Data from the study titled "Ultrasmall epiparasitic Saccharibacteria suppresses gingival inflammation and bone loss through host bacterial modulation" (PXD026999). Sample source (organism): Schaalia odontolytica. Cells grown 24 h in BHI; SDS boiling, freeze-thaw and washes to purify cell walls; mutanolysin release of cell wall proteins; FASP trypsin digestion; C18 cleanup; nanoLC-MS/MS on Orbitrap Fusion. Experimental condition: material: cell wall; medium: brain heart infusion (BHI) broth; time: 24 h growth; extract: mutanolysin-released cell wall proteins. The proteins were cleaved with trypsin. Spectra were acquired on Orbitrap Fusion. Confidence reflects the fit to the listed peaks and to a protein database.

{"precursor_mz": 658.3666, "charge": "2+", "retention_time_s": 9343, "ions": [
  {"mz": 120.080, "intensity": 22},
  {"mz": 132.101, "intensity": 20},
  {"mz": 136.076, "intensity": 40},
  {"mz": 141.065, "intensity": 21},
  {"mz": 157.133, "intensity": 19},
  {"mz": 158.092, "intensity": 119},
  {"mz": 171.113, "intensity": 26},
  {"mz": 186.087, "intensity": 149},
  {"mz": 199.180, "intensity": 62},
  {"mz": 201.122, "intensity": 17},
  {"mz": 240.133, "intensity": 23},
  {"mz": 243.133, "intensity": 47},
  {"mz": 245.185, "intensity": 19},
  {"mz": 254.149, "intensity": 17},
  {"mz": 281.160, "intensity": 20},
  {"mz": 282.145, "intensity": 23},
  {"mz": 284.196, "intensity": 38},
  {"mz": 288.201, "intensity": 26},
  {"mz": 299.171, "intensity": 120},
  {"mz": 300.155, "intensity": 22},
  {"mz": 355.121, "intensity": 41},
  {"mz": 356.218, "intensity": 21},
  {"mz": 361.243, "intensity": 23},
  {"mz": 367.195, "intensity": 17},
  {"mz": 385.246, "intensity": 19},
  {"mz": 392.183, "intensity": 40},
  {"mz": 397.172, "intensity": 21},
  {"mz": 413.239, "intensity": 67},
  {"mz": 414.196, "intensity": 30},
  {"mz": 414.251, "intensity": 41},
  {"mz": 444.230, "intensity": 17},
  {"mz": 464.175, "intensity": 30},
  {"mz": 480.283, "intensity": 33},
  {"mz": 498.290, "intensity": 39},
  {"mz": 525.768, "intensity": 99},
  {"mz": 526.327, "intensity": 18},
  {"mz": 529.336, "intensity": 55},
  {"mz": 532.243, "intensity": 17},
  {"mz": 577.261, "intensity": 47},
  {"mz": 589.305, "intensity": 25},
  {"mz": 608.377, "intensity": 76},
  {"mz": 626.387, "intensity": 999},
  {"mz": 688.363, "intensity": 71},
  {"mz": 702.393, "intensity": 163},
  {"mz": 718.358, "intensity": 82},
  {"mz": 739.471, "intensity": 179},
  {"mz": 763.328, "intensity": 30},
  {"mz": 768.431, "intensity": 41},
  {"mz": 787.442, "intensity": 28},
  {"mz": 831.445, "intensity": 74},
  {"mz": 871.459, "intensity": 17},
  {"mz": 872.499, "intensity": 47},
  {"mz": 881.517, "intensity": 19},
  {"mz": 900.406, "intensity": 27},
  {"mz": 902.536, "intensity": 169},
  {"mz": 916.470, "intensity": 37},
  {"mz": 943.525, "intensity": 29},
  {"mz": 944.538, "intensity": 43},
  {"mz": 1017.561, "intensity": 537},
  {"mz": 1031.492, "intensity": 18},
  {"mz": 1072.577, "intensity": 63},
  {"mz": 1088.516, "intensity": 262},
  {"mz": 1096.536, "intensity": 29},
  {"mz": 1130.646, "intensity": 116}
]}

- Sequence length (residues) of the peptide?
  12 residues.

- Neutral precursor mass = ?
  First m/z − 1.00728, then × 2: 1314.719 Da.

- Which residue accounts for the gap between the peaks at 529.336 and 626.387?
  A difference of 97.051 is observed; it matches proline (P), residue mass 97.053.

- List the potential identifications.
  NAIDYLPPATLK
Confidence: 0.99

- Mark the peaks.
    136.08 immonium Y
  158.09 a2
  186.09 b2
  281.16 b3-H2O
  282.15 b3-NH3
  299.17 b3
  300.16 AID internal
  361.24 y3
  367.20 PPAT internal
  392.18 IDY internal
  397.17 b4-NH3
  414.20 b4
  480.28 PPATL internal
  529.34 y5
  577.26 b5
  608.38 y6-H2O
  626.39 y6
  739.47 y7
  902.54 y8
  1017.56 y9
  1130.65 y10

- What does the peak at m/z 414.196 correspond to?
  mz=414.196; ion=b4; description=the first 4 residues (NAID), charge 1+